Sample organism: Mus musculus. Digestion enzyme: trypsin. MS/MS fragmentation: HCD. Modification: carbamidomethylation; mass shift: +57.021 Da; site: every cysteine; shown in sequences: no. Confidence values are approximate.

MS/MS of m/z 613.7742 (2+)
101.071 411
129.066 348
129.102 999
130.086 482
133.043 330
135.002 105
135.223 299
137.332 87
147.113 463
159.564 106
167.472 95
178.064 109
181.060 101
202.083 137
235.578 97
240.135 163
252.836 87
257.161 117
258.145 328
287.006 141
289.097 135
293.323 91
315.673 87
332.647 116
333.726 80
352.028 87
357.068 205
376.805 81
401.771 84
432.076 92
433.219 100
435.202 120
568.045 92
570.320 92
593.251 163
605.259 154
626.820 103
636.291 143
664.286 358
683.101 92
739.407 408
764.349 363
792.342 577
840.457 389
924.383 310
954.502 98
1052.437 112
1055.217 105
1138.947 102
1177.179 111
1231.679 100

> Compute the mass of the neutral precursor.
1225.534 Da = 2 × (m/z − 1.00728).

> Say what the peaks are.
y1: 147.11
y3: 435.20
b3: 433.22
b4: 593.25
b5: 664.29
b5++: 332.65
b6: 792.34
y1-H2O: 129.10
y1-NH3: 130.09
y2-H2O: 257.16
y2-NH3: 258.15
y8-H2O: 1052.44
a5: 636.29
a6: 764.35
precursor-NH3++: 605.26
imm(Q): 101.07
imm(C(cam)): 133.04

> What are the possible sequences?
RFECAQCQK
Confidence: confident

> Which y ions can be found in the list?
y1 and y3.

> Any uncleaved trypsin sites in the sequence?
Yes: after R1 (1 in all).